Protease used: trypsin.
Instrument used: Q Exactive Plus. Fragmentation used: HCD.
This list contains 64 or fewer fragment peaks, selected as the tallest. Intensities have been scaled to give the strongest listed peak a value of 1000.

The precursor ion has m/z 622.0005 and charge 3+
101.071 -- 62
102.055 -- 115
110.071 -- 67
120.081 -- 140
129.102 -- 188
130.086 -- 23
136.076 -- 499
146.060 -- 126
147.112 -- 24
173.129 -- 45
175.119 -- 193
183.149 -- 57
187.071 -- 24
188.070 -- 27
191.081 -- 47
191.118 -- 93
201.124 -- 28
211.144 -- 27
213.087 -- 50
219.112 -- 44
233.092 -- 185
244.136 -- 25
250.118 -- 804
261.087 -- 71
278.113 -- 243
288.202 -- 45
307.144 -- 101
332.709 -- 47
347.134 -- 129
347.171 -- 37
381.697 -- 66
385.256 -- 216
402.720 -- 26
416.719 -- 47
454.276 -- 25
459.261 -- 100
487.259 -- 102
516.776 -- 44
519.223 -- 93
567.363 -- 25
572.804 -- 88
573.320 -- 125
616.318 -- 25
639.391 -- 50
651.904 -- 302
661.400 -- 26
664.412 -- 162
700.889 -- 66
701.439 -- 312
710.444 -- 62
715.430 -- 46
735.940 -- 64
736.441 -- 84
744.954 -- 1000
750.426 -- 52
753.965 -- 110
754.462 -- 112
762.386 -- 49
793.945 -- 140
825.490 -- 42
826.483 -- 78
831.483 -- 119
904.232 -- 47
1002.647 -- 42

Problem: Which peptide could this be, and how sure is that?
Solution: NYSVGSRPLKPLS(+79.97)PLR (confident, 99%)

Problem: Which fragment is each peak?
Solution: 744.954 y14-H3PO4++ | 250.118 a2 | 136.076 Imm-Y | 701.439 y13-H3PO4++ | 651.904 y12-H3PO4++ | 278.113 b2 | 385.256 y3 | 175.119 y1 | 664.412 y6-H3PO4 | 793.945 y14++ | 347.134 b3-H2O | 826.483 y15-H3PO4++ | 261.087 b2-NH3 | 381.697 y6++ | 700.889 y12++ | 183.149 internal PL-CO | 750.426 y13++ | 762.386 y6 | 332.709 y6-H3PO4++ | 288.202 y2 | 1002.647 y9-H3PO4 | 211.144 internal PL | 567.363 y5-H3PO4 | 616.318 prec-NH3+++ | 454.276 y4-H3PO4

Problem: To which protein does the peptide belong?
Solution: 6-phosphofructo-2-kinase/fructose-2,6-bisphosphatase 2 (PFKFB2, O60825), residues 481 to 496.

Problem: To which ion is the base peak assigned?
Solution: Peak at m/z 744.954, assigned y14-H3PO4++: the last 14 residues (SVGSRPLKPLSPLR), charge 2+ after loss of phosphoric acid.

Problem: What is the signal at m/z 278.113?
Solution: m/z: 278.113 | Ion: b2 | Description: the first 2 residues (NY), charge 1+